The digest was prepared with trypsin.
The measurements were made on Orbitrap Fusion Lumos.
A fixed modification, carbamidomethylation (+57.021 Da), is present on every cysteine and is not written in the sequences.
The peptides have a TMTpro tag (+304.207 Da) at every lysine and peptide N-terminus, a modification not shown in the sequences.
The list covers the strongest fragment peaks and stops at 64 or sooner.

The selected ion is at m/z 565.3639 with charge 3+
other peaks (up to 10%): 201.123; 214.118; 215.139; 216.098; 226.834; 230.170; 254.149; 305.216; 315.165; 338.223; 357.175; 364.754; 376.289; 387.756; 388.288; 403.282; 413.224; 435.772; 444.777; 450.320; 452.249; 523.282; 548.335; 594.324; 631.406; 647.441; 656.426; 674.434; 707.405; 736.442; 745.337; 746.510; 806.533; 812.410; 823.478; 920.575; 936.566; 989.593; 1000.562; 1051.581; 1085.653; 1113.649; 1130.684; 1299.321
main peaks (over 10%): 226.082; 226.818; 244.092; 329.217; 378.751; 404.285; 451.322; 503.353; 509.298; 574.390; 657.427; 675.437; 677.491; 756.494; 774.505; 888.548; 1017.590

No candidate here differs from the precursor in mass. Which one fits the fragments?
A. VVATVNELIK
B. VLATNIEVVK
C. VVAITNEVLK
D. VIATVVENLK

Answer: A, VVATVNELIK.

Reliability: very strong
Fragment matches: internal TV at 201.123; internal VN at 214.118; internal NE-CO at 216.098; internal NE-H2O at 226.082; internal NE at 244.092; cleaved tag at 305.216; internal TVN at 315.165; internal NEL at 357.175; a1 at 376.289; b1 at 404.285; y1 at 451.322; b2 at 503.353; b3 at 574.390; a4 at 647.441; b4-H2O at 657.427; b4 at 675.437; y3 at 677.491; a5 at 746.510; b5-H2O at 756.494; b5 at 774.505; y4 at 806.533; b6 at 888.548; y5 at 920.575; a7 at 989.593; b7-NH3 at 1000.562; b7 at 1017.590; b8-NH3 at 1113.649; b8 at 1130.684